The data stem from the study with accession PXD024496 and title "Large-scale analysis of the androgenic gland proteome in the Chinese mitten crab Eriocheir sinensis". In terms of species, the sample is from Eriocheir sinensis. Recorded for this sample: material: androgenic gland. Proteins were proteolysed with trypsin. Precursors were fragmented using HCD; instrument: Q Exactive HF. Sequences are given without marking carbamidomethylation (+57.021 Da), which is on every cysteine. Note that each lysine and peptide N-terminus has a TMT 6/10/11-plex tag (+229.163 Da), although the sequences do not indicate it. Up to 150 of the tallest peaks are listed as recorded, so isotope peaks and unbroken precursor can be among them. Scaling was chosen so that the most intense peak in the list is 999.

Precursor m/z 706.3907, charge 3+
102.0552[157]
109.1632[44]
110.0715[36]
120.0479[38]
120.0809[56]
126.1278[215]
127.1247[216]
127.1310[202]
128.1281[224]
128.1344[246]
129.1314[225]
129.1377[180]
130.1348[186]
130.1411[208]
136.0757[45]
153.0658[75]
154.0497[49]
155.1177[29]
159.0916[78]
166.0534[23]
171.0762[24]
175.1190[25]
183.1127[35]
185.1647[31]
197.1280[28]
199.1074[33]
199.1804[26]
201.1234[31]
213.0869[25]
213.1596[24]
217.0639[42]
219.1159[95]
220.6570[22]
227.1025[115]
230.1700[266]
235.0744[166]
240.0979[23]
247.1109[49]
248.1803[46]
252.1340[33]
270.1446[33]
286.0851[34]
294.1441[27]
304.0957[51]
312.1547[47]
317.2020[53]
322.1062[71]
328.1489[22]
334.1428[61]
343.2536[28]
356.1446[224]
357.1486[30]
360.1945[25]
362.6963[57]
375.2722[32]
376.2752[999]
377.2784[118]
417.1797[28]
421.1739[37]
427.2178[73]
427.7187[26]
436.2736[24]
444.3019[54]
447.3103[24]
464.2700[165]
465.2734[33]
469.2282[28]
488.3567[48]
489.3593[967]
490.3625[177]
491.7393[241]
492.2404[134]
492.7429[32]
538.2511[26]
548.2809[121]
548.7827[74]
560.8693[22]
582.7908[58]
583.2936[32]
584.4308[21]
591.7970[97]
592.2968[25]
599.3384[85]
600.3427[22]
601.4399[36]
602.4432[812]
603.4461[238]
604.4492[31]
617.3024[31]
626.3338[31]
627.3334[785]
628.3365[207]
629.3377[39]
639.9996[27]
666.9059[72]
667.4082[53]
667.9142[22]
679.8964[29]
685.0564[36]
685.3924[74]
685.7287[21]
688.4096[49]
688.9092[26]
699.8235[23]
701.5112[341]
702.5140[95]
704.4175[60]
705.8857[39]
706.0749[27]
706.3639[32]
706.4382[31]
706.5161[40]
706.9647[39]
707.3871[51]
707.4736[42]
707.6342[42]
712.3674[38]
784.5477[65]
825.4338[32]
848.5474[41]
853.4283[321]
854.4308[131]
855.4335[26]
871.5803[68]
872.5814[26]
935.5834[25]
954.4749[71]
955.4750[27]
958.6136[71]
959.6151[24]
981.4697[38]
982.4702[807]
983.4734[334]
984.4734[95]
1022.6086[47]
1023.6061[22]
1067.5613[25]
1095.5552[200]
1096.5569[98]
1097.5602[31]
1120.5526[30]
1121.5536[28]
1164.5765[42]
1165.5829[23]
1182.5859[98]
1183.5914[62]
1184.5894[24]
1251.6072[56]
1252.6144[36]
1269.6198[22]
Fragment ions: 376.2752 y1 +K, 489.3593 y2 +I, 602.4432 y3 +L, 701.5112 y4 +V, 848.5474 y5 +M[Oxidation], 935.5834 y6 +S, 1022.6086 y7 +S, 317.2020 b1 +S, 464.2700 b2 +F, 627.3334 b3 +Y, 853.4283 b5 +PE, 982.4702 b6 +E, 1095.5552 b7 +I, 1182.5859 b8 +S, 1269.6198 b9 +S, 584.4308 y3-18, 784.5477 y5-64, 871.5803 y6-64, 958.6136 y7-64, 1164.5765 b8-18, 1251.6072 b9-18, 436.2736 a2, 599.3384 a3, 825.4338 a5, 954.4749 a6, 1067.5613 a7, 685.0564 parent-64(3+), 183.1127 int IS-18, 185.1647 int VL-28, 199.1074 int PE-28, 201.1234 int IS, 213.1596 int VL, 217.0639 int SM[Oxidation]-18, 219.1159 int M[Oxidation]V-28, 227.1025 int PE, 235.0744 int SM[Oxidation], 247.1109 int M[Oxidation]V, 304.0957 int SSM[Oxidation]-18, 322.1062 int SSM[Oxidation], 334.1428 int SM[Oxidation]V, 356.1446 int PEE, 360.1945 int M[Oxidation]VL, 421.1739 int SSM[Oxidation]V, 469.2282 int PEEI, 102.0552 imm(E), 120.0809 imm(F), 136.0757 imm(Y), 230.1700 cleaved tag, 126.1278 tag reporter, 127.1247 tag reporter, 127.1310 tag reporter, 128.1281 tag reporter, 128.1344 tag reporter, 129.1314 tag reporter, 129.1377 tag reporter, 130.1348 tag reporter, 130.1411 tag reporter, 357.1486 int PEE iso1, 377.2784 y1 iso1, 465.2734 b2 iso1, 490.3625 y2 iso1, 600.3427 a3 iso1, 603.4461 y3 iso1, 604.4492 y3 iso2, 628.3365 b3 iso1, 629.3377 b3 iso2, 685.3924 parent-64(3+) iso1, 685.7287 parent-64(3+) iso2, 702.5140 y4 iso1, 854.4308 b5 iso1, 855.4335 b5 iso2, 872.5814 y6-64 iso1, 955.4750 a6 iso1, 959.6151 y7-64 iso1, 983.4734 b6 iso1, 984.4734 b6 iso2, 1023.6061 y7 iso1, 1096.5569 b7 iso1, 1097.5602 b7 iso2, 1165.5829 b8-18 iso1, 1183.5914 b8 iso1, 1184.5894 b8 iso2, 1252.6144 b9-18 iso1
Hits: {"SFYPEEISSM[Oxidation]VLIK": "99%"}
Monoisotopic mass: 2116.1532 Da
Error: -1.4 ppm
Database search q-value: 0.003